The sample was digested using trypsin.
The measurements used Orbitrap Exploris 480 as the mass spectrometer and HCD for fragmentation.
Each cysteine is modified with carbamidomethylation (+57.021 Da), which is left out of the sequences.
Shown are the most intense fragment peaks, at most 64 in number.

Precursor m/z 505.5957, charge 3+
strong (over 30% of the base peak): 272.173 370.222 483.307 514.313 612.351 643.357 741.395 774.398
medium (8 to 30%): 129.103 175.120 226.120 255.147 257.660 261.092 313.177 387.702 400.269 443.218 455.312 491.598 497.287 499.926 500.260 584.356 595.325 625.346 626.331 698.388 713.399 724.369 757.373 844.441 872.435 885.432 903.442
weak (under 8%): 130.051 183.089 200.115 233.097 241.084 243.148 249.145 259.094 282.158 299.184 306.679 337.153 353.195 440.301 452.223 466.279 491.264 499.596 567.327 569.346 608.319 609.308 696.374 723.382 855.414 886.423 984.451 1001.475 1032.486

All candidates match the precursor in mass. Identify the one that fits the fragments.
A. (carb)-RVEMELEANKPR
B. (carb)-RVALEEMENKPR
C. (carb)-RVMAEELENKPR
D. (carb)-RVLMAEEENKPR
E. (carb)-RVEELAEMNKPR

Candidate B. Matched b and y ions by option: 8 for A, 20 for B, 10 for C, 10 for D and 11 for E.

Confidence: good, 90%
Assigned peaks: 741.395 -> b6, 643.357 -> y5, 612.351 -> b5, 514.313 -> y4, 483.307 -> b4, 272.173 -> y2, 774.398 -> y6, 370.222 -> b3, 400.269 -> y3, 713.399 -> a6, 903.442 -> y7, 724.369 -> b6-17, 387.702 -> y6^2, 626.331 -> y5-17, 872.435 -> b7, 175.120 -> y1, 257.660 -> y4^2, 625.346 -> y5-18, 455.312 -> a4, 313.177 -> y5-18^2, 497.287 -> y4-17, 500.260 -> parent-17^3 iso1, 255.147 -> y2-17, 584.356 -> a5, 595.325 -> b5-17, 499.926 -> parent-17^3, 757.373 -> y6-17, 885.432 -> y7-18, 261.092 -> EM internal, 443.218 -> y7-18^2, 844.441 -> a7, 353.195 -> b3-17, 233.097 -> EM-28 internal, 299.184 -> b2, 1001.475 -> b8, 1032.486 -> y8, 723.382 -> b6-18, 200.115 -> b1, 241.084 -> EE-18 internal, 886.423 -> y7-17, 306.679 -> b5^2, 259.094 -> EE internal, 466.279 -> b4-17, 452.223 -> y7^2, 855.414 -> b7-17, 499.596 -> parent-18^3, 243.148 -> NK internal, 249.145 -> y4-17^2, 282.158 -> b2-17, 984.451 -> b8-17